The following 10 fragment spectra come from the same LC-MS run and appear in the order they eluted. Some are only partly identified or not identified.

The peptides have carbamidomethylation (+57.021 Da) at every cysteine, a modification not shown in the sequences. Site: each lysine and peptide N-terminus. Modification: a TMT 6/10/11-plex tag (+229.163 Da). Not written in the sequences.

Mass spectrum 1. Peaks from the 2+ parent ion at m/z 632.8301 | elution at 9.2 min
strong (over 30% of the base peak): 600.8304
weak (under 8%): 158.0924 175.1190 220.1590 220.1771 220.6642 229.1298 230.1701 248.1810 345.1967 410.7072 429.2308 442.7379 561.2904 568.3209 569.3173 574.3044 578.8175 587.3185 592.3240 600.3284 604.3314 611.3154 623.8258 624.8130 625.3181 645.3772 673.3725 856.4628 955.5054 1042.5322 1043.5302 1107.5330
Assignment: DTQVM[Oxidation]AGAAR
ID confidence: 0.90
Monoisotopic mass: 1263.6444 Da; Matched intensity: 78%; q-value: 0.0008; Order not shown by the fragments: T2-Q3, M5-A9
Labelled peaks: 600.8304 [p-CH4SO²⁺], 175.1190 [y1], 230.1701 [intact tag], 645.3772 [a4], 345.1967 [b1], 623.8258 [p-H2O²⁺], 673.3725 [b4], 856.4628 [y9-CH4SO], 574.3044 [b3], 229.1298 [y2-NH3], 158.0924 [y1-NH3], 955.5054 [b8-CH4SO]

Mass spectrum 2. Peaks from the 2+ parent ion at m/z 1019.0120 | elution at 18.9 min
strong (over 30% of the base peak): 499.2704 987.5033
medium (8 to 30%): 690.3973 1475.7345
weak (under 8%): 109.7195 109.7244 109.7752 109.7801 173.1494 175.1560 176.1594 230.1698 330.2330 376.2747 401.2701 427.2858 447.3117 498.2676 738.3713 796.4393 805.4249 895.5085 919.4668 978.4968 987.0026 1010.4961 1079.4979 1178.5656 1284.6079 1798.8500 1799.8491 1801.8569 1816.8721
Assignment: M[Oxidation]ADPSIVCGGNGGEAK
ID confidence: 0.60
Labelled peaks: 499.2704 [b3-CH4SO], 690.3973 [y5], 230.1698 [intact tag], 447.3117 [y2], 376.2747 [y1], 796.4393 [b6-CH4SO], 895.5085 [b7-CH4SO], 1010.4961 [p-NH3²⁺]

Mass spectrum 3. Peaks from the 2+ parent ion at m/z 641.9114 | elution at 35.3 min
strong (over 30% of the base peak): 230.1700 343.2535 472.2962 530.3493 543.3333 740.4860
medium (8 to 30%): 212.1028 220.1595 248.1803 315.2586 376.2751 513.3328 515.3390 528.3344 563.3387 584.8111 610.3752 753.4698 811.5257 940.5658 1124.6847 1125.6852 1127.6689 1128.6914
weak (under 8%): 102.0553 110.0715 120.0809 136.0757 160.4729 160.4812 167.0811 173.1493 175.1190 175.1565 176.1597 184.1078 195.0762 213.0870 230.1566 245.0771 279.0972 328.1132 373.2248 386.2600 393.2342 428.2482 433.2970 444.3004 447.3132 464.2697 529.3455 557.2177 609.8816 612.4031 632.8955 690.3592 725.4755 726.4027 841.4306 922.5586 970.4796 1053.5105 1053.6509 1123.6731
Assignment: IEAPIPGK
ID confidence: 0.99
Monoisotopic mass: 1281.8062 Da; Matched intensity: 63%; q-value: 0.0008; Order not shown by the fragments: P4-I5
Labelled peaks: 530.3493 [y3], 230.1700 [intact tag], 472.2962 [b2], 543.3333 [b3], 740.4860 [y5], 343.2535 [b1], 376.2751 [y1], 753.4698 [b5], 315.2586 [a1], 811.5257 [y6], 940.5658 [y7], 515.3390 [a3], 725.4755 [a5], 444.3004 [a2], 922.5586 [y7-H2O], 433.2970 [y2], 102.0553 [imm E]
Another precursor seems to contribute: YAVYDETIPNPTDENVHK, charge 4, m/z 641.58; its peaks: 464.2697 [b2], 513.3328 [y2], 563.3387 [b3], 612.4031 [y3], 726.4027 [b4], 841.4306 [b5]

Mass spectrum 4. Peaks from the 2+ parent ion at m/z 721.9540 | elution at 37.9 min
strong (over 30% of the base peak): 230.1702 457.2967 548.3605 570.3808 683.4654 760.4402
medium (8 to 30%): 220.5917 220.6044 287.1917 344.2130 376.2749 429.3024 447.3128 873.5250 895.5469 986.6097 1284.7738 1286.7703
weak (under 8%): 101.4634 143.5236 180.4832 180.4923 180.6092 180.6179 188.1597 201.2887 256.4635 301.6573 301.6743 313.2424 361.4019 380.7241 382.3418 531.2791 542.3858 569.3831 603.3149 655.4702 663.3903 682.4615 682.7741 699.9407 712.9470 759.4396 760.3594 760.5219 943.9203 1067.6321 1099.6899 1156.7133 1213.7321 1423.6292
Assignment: GGIIIPDTAK
ID confidence: 0.99
Monoisotopic mass: 1441.8910 Da; Matched intensity: 82%; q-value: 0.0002; Order not shown by the fragments: none
Labelled peaks: 760.4402 [y5], 683.4654 [b5], 570.3808 [b4], 548.3605 [y3], 457.2967 [b3], 230.1702 [intact tag], 895.5469 [b7], 873.5250 [y6], 376.2749 [y1], 429.3024 [a3], 986.6097 [y7], 344.2130 [b2], 287.1917 [b1], 447.3128 [y2], 655.4702 [a5], 542.3858 [a4], 663.3903 [y4], 712.9470 [p-H2O²⁺], 1067.6321 [b9], 1099.6899 [y8], 1156.7133 [y9], 380.7241 [y5²⁺]

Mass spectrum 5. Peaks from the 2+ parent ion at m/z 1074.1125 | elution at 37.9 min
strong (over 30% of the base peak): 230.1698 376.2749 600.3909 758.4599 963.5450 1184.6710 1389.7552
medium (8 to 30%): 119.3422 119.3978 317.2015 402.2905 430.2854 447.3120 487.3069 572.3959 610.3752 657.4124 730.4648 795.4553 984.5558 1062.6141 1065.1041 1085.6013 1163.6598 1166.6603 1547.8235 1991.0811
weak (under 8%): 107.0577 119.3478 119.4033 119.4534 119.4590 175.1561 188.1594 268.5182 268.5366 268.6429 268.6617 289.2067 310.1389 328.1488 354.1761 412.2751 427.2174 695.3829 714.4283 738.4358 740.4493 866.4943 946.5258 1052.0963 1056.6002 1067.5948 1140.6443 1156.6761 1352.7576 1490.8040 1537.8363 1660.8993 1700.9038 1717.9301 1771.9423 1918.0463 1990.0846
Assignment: SIGIGTPETVPAGQYAK
ID confidence: 0.99
Monoisotopic mass: 2146.2040 Da; Matched intensity: 88%; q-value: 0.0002; Order not shown by the fragments: P7-E8
Labelled peaks: 963.5450 [y7], 758.4599 [b6], 600.3909 [b4], 1389.7552 [y11], 230.1698 [intact tag], 1184.6710 [b10], 376.2749 [y1], 487.3069 [b3], 430.2854 [b2], 657.4124 [b5], 317.2015 [b1], 1065.1041 [p-H2O²⁺], 447.3120 [y2], 610.3752 [y3], 1547.8235 [y13], 1085.6013 [b9], 572.3959 [a4], 730.4648 [a6], 795.4553 [y5], 1163.6598 [y9], 1166.6603 [b10-H2O], 402.2905 [a2], 984.5558 [b8], 1062.6141 [y8], 1717.9301 [y15], 1156.6761 [a10], 1490.8040 [y12], 740.4493 [b6-H2O], 738.4358 [y4], 289.2067 [a1], 354.1761 [internal PAGQ], 866.4943 [y6], 695.3829 [y11²⁺], 1771.9423 [b16], 1352.7576 [b12], 1067.5948 [b9-H2O], 412.2751 [b2-H2O], 1700.9038 [b15], 946.5258 [y7-NH3], 1660.8993 [y14], 310.1389 [internal TPE-H2O], 1537.8363 [b14], 427.2174 [internal PETV], 328.1488 [internal TPE]

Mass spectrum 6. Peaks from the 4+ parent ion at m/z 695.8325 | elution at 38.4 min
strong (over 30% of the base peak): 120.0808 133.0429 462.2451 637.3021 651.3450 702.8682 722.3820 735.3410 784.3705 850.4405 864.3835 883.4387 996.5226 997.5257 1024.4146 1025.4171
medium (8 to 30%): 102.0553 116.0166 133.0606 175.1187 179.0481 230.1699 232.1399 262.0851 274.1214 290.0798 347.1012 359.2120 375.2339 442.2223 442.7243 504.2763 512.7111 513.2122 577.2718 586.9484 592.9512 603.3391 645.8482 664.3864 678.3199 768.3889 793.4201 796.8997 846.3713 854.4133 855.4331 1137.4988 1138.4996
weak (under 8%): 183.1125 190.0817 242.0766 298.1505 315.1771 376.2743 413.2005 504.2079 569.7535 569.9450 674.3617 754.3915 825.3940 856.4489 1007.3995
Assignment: EHDVDILMVGGGM[Oxidation]GNCGAAFETVR
ID confidence: 0.45
Other contenders: EHDVDILM[Oxidation]VGGGMGNCGAAFETVR (0.45)
Positional isomers that this scan does not fully resolve.
Labelled peaks (best match): 133.0429 [imm C(cam)], 120.0808 [imm F], 722.3820 [y6], 651.3450 [y5], 850.4405 [y8], 504.2763 [y4], 175.1187 [y1], 375.2339 [y3], 230.1699 [intact tag], 359.2120 [b1], 102.0553 [imm E], 793.4201 [y7], 413.2005 [b5²⁺], 825.3940 [b5]

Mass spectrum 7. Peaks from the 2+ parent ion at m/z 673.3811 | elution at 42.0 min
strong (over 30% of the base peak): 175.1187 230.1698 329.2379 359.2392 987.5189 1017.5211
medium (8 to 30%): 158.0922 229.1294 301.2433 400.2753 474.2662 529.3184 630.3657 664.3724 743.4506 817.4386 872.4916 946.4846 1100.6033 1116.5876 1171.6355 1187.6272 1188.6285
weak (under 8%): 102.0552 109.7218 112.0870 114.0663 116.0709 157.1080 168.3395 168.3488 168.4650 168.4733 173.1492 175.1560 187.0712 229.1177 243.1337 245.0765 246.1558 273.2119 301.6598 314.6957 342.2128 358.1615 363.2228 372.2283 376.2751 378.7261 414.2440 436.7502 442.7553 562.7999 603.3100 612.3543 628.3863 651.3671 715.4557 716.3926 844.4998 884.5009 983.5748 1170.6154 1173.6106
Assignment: VAETLEDLAR
ID confidence: 0.99
Monoisotopic mass: 1344.7452 Da; Matched intensity: 80%; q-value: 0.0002; Order not shown by the fragments: none
Labelled peaks: 359.2392 [y3], 175.1187 [y1], 987.5189 [b7], 230.1698 [intact tag], 329.2379 [b1], 1017.5211 [y9], 301.2433 [a1], 529.3184 [b3], 474.2662 [y4], 630.3657 [b4], 400.2753 [b2], 817.4386 [y7], 229.1294 [y2-NH3], 872.4916 [b6], 743.4506 [b5], 158.0922 [y1-NH3], 664.3724 [p-H2O²⁺], 1171.6355 [b9], 1100.6033 [b8], 946.4846 [y8], 246.1558 [y2], 342.2128 [y3-NH3], 245.0765 [internal ED], 243.1337 [internal LE], 112.0870 [imm R-NH3], 612.3543 [b4-H2O], 102.0552 [imm E], 716.3926 [y6], 358.1615 [internal LED], 157.1080 [y1-H2O], 844.4998 [a6], 229.1177 [internal DL], 603.3100 [y5], 715.4557 [a5]

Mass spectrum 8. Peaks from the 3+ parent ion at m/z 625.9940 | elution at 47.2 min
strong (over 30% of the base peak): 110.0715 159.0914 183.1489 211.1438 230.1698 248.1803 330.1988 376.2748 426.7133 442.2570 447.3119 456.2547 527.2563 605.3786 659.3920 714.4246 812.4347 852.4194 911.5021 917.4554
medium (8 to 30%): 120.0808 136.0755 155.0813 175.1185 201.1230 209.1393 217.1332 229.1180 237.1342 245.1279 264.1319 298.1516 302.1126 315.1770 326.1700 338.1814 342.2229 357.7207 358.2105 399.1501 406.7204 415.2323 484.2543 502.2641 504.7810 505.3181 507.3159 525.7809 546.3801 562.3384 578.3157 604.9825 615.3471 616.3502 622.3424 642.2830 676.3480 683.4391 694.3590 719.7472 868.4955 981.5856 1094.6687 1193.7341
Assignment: DASLWDWNPGEK
ID confidence: 0.99
Monoisotopic mass: 1874.9569 Da; Matched intensity: 20%; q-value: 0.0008; Order not shown by the fragments: D1-L4, W5-D6, W7-N8
Labelled peaks: 159.0914 [imm W], 376.2748 [y1], 659.3920 [y4], 330.1988 [y4²⁺], 917.4554 [b6], 230.1698 [intact tag], 562.3384 [y3], 616.3502 [b4], 505.3181 [y2]

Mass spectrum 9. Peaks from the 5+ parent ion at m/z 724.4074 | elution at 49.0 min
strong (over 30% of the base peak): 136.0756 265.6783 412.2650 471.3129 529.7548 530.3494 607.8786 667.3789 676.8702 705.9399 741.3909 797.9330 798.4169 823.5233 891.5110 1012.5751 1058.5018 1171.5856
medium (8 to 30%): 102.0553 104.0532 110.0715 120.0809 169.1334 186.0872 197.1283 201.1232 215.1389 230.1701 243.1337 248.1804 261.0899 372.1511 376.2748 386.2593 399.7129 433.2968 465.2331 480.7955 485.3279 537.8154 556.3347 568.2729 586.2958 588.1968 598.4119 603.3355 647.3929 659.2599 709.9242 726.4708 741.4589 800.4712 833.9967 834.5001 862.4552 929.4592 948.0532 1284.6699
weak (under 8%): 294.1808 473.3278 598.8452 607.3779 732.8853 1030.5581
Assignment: GVVLSDGKPVANADLEIEFMNHPPVPGK
ID confidence: 0.99
Monoisotopic mass: 3616.9896 Da; Matched intensity: 66%; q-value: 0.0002; Order not shown by the fragments: G1-V2, S5-D6, G7-K8, P9-V10, N12-A13, P24-V25
Labelled peaks: 607.8786 [b8²⁺], 891.5110 [b14²⁺], 530.3494 [y3], 823.5233 [y6], 265.6783 [y3²⁺], 412.2650 [y6²⁺], 741.3909 [y11²⁺], 676.8702 [y10²⁺], 1012.5751 [b16²⁺], 797.9330 [y12²⁺], 705.9399 [b10²⁺], 741.4589 [b11²⁺], 243.1337 [internal LE], 102.0553 [imm E], 433.2968 [y2], 862.4552 [y13²⁺], 104.0532 [imm M], 800.4712 [b6], 376.2748 [y1], 485.3279 [b3], 568.2729 [internal PVANAD], 726.4708 [y5], 230.1701 [intact tag], 186.0872 [internal AN], 948.0532 [b15²⁺], 110.0715 [imm H], 215.1389 [internal LE-CO], 598.4119 [b4], 603.3355 [y9²⁺], 120.0809 [imm F], 197.1283 [internal PV], 169.1334 [internal PV-CO], 834.5001 [b13²⁺ isotope], 372.1511 [internal ANAD], 647.3929 [b9-H2O²⁺], 201.1232 [internal LS], 833.9967 [b13²⁺], 480.7955 [y7²⁺], 386.2593 [b2], 537.8154 [y8²⁺], 732.8853 [y11-NH3²⁺], 294.1808 [internal PPV]

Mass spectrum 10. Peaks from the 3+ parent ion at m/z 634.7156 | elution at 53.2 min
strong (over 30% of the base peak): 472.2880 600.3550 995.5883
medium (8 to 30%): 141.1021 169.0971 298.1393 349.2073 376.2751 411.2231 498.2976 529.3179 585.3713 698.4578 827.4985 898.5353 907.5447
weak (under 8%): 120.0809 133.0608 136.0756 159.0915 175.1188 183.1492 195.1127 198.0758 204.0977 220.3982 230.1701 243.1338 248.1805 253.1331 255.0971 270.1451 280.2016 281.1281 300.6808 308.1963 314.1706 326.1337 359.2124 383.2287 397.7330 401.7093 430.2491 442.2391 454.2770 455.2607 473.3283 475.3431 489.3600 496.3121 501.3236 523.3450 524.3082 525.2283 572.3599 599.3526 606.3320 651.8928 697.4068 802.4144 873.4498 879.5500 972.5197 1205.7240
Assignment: EAVAPPIPAELLPTVR
ID confidence: 0.99
Monoisotopic mass: 1901.1189 Da; Matched intensity: 75%; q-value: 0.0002; Order not shown by the fragments: P6-I7, P13-V15
Labelled peaks: 600.3550 [b4], 995.5883 [y9], 472.2880 [y4], 529.3179 [b3], 298.1393 [internal PAE], 169.0971 [internal AP], 907.5447 [b7], 827.4985 [y7], 141.1021 [internal AP-CO], 585.3713 [y5], 698.4578 [y6], 498.2976 [y9²⁺], 898.5353 [y8], 411.2231 [internal IPAE], 230.1701 [intact tag], 430.2491 [b2], 175.1188 [y1], 697.4068 [b5], 455.2607 [y4-NH3], 879.5500 [a7], 308.1963 [internal PPI], 359.2124 [b1], 524.3082 [internal PAELL], 651.8928 [y12²⁺], 501.3236 [a3], 243.1338 [internal EL], 572.3599 [a4], 195.1127 [internal PP], 314.1706 [internal AEL], 1205.7240 [y11], 454.2770 [y4-H2O]

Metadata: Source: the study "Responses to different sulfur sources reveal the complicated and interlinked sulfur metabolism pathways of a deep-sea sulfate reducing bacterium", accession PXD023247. Sample: Oceanidesulfovibrio marinus. The sample: run type: fraction series; strain: CS1; material: cells. Protease: trypsin. Instrument and fragmentation method: Q Exactive Plus, HCD.